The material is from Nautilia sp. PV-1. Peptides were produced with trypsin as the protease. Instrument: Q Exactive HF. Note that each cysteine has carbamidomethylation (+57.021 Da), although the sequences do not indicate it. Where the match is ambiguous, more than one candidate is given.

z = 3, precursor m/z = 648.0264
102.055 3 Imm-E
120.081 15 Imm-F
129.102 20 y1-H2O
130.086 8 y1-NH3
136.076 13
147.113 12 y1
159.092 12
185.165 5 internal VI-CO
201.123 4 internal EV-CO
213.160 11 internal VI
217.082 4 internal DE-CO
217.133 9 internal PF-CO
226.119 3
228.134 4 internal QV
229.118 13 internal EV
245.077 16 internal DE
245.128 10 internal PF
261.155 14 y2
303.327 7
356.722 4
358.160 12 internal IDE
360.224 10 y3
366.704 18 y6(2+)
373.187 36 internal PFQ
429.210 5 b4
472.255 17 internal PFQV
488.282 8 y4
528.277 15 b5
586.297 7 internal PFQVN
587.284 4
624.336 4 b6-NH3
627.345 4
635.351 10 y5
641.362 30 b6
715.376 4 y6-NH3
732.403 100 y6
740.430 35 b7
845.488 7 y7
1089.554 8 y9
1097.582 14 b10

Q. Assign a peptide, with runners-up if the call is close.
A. GNKEVIVIDELPFQVNK (firm, 99%)